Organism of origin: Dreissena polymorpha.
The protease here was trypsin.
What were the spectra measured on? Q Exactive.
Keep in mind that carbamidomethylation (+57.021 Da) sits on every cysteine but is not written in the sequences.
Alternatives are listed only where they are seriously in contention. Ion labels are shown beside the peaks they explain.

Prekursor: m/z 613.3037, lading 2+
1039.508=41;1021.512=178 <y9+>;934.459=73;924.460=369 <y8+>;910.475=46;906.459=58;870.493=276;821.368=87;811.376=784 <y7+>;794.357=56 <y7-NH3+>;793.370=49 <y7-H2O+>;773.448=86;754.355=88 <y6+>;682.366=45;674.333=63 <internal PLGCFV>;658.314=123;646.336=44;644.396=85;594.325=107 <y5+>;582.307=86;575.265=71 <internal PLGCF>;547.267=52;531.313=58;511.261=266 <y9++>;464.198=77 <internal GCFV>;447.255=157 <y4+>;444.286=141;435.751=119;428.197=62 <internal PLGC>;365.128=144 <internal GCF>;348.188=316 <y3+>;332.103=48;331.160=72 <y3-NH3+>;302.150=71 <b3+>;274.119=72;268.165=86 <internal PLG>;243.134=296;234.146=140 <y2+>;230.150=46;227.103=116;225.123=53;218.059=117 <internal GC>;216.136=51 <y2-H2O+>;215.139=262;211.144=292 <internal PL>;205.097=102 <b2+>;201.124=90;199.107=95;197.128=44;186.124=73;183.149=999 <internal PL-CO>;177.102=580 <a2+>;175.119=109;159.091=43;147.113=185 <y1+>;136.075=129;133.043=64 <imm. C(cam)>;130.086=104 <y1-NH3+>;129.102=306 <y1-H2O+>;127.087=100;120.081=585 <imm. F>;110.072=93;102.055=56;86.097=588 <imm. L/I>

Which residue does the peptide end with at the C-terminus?
Lysine, symbol K.

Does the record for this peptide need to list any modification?
No reportable modification.

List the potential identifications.
GFPLGCFVNSK - very strong

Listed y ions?
y1, y2, y3, y4, y5, y6, y7, y8 and y9.